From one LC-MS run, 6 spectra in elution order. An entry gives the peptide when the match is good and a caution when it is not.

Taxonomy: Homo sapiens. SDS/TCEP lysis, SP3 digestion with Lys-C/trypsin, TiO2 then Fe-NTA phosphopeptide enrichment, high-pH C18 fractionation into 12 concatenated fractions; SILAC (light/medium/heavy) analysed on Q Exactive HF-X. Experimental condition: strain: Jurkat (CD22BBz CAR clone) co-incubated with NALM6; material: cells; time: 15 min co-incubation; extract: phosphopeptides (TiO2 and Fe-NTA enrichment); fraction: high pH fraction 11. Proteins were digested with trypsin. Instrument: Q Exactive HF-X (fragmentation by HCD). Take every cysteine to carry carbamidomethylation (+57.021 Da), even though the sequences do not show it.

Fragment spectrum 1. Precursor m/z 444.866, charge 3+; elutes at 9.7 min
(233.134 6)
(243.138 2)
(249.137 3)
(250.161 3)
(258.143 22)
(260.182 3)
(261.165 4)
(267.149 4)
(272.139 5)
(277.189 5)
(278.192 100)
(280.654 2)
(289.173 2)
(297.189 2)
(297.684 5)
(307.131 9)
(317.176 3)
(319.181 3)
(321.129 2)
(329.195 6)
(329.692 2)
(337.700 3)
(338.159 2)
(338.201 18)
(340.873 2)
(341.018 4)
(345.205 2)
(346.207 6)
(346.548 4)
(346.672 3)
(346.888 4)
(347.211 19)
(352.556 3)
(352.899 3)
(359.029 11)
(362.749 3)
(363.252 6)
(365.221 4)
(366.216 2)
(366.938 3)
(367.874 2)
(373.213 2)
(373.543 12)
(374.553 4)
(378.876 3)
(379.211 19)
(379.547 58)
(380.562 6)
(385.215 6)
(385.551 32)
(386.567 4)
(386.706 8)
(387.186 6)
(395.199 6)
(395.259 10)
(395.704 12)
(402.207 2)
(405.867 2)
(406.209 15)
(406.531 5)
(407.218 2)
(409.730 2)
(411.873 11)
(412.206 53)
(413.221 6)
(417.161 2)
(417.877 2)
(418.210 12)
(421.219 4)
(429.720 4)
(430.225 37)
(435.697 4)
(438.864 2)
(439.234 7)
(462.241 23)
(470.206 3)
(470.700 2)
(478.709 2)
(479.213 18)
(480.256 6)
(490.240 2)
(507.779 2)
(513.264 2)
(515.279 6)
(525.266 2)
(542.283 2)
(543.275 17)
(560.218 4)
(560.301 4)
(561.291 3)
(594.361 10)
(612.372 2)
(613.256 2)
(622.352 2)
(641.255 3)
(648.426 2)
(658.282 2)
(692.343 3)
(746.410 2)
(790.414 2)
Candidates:
1. SR(+6.02)S(+79.97)SHK(+4.03)DS(+79.97)PR(+6.02) (confidence 0.85)
2. SR(+6.02)SS(+79.97)HK(+4.03)DS(+79.97)PR(+6.02) (confidence 0.05)
3. S(+79.97)R(+6.02)SSHK(+4.03)DS(+79.97)PR(+6.02) (confidence 0.05)
PTMs: a heavy SILAC label on R2, phosphorylation on S3, a SILAC label on K6, phosphorylation on S8 and a heavy SILAC label on R10
Theoretical neutral mass: 1331.5725 Da
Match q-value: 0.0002
Organism: Homo sapiens
Assignments (top candidate): 233.134 [b2-NH3], 250.161 [b2], 260.182 [y2-H2O], 261.165 [y2-NH3], 272.139 [b5-H3PO4++], 278.192 [y2], 297.684 [y5-H3PO4++], 319.181 [b3-H3PO4], 321.129 [b5++], 338.159 [y5-NH3++], 338.201 [b6-H3PO4++], 346.672 [y5++], 347.211 [y3-H3PO4], 366.216 [y6-H3PO4++], 385.215 [internal HK(+4.03)D], 387.186 [b6++], 406.209 [b4-H3PO4], 409.730 [y7-H3PO4++], 412.206 [parent-H3PO4+++], 417.161 [b3], 435.697 [b7-H2O++], 438.864 [parent-H2O+++], 462.241 [y4-H3PO4], 479.213 [b8-H3PO4++], 543.275 [b5-H3PO4], 560.218 [y4], 594.361 [y5-H3PO4], 613.256 [a5], 641.255 [b5], 692.343 [y5], 790.414 [b7-H3PO4]

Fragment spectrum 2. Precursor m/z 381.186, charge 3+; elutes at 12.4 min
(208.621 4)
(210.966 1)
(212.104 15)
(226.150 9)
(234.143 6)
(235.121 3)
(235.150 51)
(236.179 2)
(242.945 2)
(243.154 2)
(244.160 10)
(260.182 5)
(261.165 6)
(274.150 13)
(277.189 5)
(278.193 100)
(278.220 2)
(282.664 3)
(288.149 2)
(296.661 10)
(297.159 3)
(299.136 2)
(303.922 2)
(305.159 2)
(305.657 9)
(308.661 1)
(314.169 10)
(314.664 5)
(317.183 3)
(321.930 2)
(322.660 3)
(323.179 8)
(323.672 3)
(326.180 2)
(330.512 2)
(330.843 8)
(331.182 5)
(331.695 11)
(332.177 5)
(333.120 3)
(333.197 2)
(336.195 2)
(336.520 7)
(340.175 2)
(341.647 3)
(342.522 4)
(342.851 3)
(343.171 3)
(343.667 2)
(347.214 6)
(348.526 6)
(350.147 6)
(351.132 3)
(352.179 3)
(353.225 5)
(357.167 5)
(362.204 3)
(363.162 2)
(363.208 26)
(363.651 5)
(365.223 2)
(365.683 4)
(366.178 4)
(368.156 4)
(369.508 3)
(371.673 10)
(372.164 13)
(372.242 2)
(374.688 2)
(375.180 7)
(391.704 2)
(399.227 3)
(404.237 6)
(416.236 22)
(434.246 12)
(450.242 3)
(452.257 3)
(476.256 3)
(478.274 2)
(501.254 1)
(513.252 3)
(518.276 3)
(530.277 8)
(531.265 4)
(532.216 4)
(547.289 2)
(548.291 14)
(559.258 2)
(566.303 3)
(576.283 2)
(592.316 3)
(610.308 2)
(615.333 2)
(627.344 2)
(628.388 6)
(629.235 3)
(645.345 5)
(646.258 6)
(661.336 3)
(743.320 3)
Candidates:
1. EK(+4.03)HPNS(+79.97)SPR(+6.02) (confidence 0.60)
2. EK(+4.03)HPNSS(+79.97)PR(+6.02) (confidence 0.40)
Organism: Homo sapiens
Assignments (top candidate): 244.160 [b2-H2O], 260.182 [y2-H2O], 261.165 [y2-NH3], 278.193 [y2], 296.661 [b5-H2O++], 323.179 [y6-H3PO4++], 340.175 [b6-H3PO4++], 347.214 [y3-H2O], 348.526 [parent-H3PO4+++], 363.162 [y6-H2O++], 363.651 [y6-NH3++], 365.223 [y3], 372.164 [y6++], 375.180 [parent-H2O+++], 391.704 [y7-H3PO4++], 399.227 [b3], 434.246 [y4-H3PO4], 478.274 [b4-H2O], 532.216 [y4], 548.291 [y5-H3PO4], 592.316 [b5-H2O], 629.235 [y5-NH3], 645.345 [y6-H3PO4], 646.258 [y5], 743.320 [y6]

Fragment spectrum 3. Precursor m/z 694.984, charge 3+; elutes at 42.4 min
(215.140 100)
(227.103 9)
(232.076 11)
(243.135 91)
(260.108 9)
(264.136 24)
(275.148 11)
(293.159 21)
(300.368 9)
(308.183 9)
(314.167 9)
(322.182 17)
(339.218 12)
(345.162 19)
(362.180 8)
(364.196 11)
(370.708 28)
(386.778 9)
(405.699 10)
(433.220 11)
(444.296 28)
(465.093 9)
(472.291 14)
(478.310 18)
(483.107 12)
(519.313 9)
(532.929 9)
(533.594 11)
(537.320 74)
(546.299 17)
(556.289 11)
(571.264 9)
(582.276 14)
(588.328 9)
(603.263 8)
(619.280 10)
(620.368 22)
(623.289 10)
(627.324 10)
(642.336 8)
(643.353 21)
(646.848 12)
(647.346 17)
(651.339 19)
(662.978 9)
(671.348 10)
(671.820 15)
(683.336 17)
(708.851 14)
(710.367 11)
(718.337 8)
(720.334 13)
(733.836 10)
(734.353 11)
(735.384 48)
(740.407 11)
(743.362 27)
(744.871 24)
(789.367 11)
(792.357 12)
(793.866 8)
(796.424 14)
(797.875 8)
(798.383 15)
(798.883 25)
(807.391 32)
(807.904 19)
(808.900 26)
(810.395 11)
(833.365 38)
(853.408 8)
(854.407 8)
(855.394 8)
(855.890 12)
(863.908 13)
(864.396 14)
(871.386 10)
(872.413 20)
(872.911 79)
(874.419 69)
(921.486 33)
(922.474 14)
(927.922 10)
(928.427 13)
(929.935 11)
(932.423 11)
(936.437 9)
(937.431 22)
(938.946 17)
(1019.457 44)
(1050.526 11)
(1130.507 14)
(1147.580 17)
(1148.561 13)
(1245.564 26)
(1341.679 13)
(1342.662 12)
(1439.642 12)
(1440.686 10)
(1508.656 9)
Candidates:
1. IACK(+4.03)S(+79.97)PPPESVDT(+79.97)PTSTK(+4.03) (confidence 0.98)
PTMs: a SILAC label on K4, phosphorylation on S5, phosphorylation on T13 and a SILAC label on K18
Theoretical neutral mass: 2081.9233 Da
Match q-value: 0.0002
Organism: Homo sapiens
Assignments: 322.182 [b6-H3PO4++], 339.218 [y3], 345.162 [b3], 364.196 [internal ACK(+4.03)], 370.708 [b7-H3PO4++], 519.313 [y5-H2O], 537.320 [y5], 546.299 [b5-H3PO4], 620.368 [y6-H3PO4], 623.289 [y11++], 643.353 [b6-H3PO4], 671.348 [y13-H3PO4++], 671.820 [y12++], 718.337 [y6], 720.334 [y13++], 735.384 [y7-H3PO4], 740.407 [b7-H3PO4], 833.365 [y7], 921.486 [y9-H3PO4], 932.423 [y8], 936.437 [y17-H3PO4++], 1019.457 [y9], 1050.526 [y10-H3PO4], 1130.507 [y10-H2O], 1147.580 [y11-H3PO4], 1245.564 [y11], 1341.679 [y13-H3PO4], 1439.642 [y13], 1508.656 [y14-H3PO4]

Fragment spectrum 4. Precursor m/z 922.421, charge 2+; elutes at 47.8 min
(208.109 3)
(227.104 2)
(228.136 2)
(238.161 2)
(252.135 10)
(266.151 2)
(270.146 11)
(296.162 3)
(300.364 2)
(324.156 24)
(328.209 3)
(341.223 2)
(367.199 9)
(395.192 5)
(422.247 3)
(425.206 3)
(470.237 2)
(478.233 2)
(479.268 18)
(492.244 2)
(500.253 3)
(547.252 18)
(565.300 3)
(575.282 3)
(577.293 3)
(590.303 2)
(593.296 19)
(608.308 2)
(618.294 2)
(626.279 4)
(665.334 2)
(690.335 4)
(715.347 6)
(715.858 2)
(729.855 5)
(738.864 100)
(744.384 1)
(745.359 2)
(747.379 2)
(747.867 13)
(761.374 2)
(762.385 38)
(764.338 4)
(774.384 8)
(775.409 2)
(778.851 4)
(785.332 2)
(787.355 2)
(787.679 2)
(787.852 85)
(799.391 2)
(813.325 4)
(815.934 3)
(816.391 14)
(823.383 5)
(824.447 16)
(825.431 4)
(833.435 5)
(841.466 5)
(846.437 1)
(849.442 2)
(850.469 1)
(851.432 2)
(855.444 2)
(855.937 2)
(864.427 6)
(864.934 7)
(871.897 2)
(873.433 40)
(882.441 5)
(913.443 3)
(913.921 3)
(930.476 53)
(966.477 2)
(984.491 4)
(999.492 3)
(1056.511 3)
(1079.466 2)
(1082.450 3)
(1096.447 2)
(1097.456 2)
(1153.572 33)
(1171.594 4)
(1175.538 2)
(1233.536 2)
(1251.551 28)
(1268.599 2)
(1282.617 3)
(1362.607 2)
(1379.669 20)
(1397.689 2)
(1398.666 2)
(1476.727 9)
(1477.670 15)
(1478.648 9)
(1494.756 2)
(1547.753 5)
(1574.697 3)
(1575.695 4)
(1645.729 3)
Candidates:
1. TPAPPEPGS(+79.97)PAPGEGPSGR(+6.02) (confidence 0.99)
PTMs: phosphorylation on S9 and a heavy SILAC label on R19
Theoretical neutral mass: 1842.8245 Da
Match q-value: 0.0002
Organism: Homo sapiens
Assignments: 227.104 [internal PE], 238.161 [y2], 252.135 [b3-H2O], 266.151 [internal PAP], 270.146 [b3], 324.156 [internal PPE], 367.199 [b4], 395.192 [internal APPE], 422.247 [y4], 478.233 [internal PPEPG], 479.268 [y5], 492.244 [internal PAPPE], 500.253 [y11-H3PO4++], 565.300 [a6], 575.282 [b6-H2O], 577.293 [y13-H3PO4++], 590.303 [y6-H2O], 593.296 [b6], 608.308 [y6], 626.279 [y13++], 665.334 [y7], 738.864 [y16-H3PO4++], 744.384 [y8-H2O], 745.359 [y8-NH3], 747.379 [b8], 762.385 [y8], 774.384 [y17-H3PO4++], 778.851 [y16-H2O++], 787.852 [y16++], 816.391 [b9-H3PO4], 823.383 [y17++], 871.897 [y18++], 873.433 [parent-H3PO4++], 913.443 [b10-H3PO4], 913.921 [parent-NH3++], 930.476 [y10], 984.491 [b11-H3PO4], 999.492 [y11-H3PO4], 1056.511 [y12-H3PO4], 1079.466 [y11-H2O], 1082.450 [b11], 1153.572 [y13-H3PO4], 1233.536 [y13-H2O], 1251.551 [y13], 1282.617 [y14-H3PO4], 1379.669 [y15-H3PO4], 1476.727 [y16-H3PO4], 1547.753 [y17-H3PO4], 1574.697 [y16], 1575.695 [y16 iso1], 1645.729 [y17]

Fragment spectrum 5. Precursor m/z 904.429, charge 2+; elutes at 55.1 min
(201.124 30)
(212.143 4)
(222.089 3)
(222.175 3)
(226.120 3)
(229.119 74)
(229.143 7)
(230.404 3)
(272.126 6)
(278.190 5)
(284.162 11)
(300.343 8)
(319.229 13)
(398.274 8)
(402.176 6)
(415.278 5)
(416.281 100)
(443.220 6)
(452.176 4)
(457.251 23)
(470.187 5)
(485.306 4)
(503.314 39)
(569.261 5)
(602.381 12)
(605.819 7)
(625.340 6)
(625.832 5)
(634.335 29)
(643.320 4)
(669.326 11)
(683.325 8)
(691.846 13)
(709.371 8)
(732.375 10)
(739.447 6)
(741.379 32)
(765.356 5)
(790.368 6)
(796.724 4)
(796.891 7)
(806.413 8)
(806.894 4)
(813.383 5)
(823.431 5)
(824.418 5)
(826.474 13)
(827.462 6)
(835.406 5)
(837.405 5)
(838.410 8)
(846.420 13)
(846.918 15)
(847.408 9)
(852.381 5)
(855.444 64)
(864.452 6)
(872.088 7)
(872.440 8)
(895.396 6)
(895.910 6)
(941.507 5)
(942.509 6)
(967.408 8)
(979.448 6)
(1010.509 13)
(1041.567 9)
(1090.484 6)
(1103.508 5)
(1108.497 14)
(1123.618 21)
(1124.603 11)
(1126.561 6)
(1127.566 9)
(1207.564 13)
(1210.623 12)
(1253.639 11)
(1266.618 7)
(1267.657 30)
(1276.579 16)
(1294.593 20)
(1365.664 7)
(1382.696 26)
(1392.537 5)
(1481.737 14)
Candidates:
1. VEVDGSLS(+79.97)DSHVSPPAK(+4.03) (confidence 0.98)
PTMs: phosphorylation on S8 and a SILAC label on K17
Theoretical neutral mass: 1806.8339 Da
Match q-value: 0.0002
Organism: Homo sapiens
Assignments: 201.124 [a2], 222.175 [y2], 229.119 [b2], 272.126 [internal VDG], 284.162 [internal VSP], 319.229 [y3], 398.274 [y4-H2O], 416.281 [y4], 443.220 [b4], 485.306 [y5-H2O], 503.314 [y5], 569.261 [b6-H2O], 602.381 [y6], 605.819 [y12-H3PO4++], 634.335 [y13-H3PO4++], 683.325 [y13++], 691.846 [y14-H3PO4++], 739.447 [y7], 741.379 [y15-H3PO4++], 790.368 [y15++], 826.474 [y8], 855.444 [parent-H3PO4++], 895.910 [parent-NH3++], 941.507 [y9], 1010.509 [y10-H3PO4], 1090.484 [y10-H2O], 1108.497 [y10], 1123.618 [y11-H3PO4], 1207.564 [b12-H3PO4], 1210.623 [y12-H3PO4], 1267.657 [y13-H3PO4], 1294.593 [b13-H3PO4], 1382.696 [y14-H3PO4], 1481.737 [y15-H3PO4]

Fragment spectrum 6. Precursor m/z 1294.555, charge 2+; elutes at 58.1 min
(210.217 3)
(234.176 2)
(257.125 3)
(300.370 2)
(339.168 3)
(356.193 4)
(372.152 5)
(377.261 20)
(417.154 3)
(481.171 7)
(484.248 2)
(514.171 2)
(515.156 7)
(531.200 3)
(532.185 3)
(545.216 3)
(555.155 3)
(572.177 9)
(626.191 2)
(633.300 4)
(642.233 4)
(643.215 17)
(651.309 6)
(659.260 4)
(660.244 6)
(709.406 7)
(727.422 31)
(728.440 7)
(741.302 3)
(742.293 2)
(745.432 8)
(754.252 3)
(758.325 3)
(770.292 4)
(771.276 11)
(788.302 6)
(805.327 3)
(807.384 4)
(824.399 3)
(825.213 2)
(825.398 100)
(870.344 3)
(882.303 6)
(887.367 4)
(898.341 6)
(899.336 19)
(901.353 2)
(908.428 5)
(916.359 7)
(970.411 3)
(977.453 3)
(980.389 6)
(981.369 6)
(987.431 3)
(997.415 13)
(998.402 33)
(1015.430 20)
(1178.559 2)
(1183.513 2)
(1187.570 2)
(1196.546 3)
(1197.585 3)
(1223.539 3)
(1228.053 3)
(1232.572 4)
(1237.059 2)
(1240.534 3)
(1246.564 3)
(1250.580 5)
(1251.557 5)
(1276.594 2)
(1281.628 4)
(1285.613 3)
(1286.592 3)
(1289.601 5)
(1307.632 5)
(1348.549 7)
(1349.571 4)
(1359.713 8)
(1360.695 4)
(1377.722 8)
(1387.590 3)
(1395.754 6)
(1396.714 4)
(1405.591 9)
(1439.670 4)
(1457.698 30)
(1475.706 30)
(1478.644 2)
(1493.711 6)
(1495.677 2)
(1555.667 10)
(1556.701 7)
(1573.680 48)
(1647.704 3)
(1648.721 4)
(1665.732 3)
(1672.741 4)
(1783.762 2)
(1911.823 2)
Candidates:
1. QENCGAQQVPAGPGTST(+79.97)PPSS(+79.97)PVR(+6.02) (confidence 0.85)
2. QENCGAQQVPAGPGTST(+79.97)PPS(+79.97)SPVR(+6.02) (confidence 0.10)
PTMs: phosphorylation on T17, phosphorylation on S21 and a heavy SILAC label on R24
Theoretical neutral mass: 2587.0871 Da
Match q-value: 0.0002
Organism: Homo sapiens
Assignments (top candidate): 257.125 [internal QQ], 356.193 [internal QQV], 372.152 [b3], 377.261 [y3], 417.154 [internal CGAQ], 514.171 [b4-H2O], 515.156 [b4-NH3], 532.185 [b4], 572.177 [b5-NH3], 642.233 [b6-H2O], 643.215 [b6-NH3], 660.244 [b6], 727.422 [y7-H3PO4], 770.292 [b7-H2O], 771.276 [b7-NH3], 788.302 [b7], 807.384 [y7-H2O], 825.398 [y7], 898.341 [b8-H2O], 899.336 [b8-NH3], 908.428 [y8-H3PO4], 916.359 [b8], 987.431 [a9], 997.415 [b9-H2O], 998.402 [b9-NH3], 1015.430 [b9], 1183.513 [b11], 1240.534 [b12], 1250.580 [y12-H3PO4], 1387.590 [y13-H2O], 1405.591 [y13], 1475.706 [y15-H3PO4], 1478.644 [b15-NH3], 1495.677 [b15], 1555.667 [y15-H2O], 1573.680 [y15], 1665.732 [b17-H3PO4], 1672.741 [y16], 1783.762 [y17-NH3], 1911.823 [y18-NH3]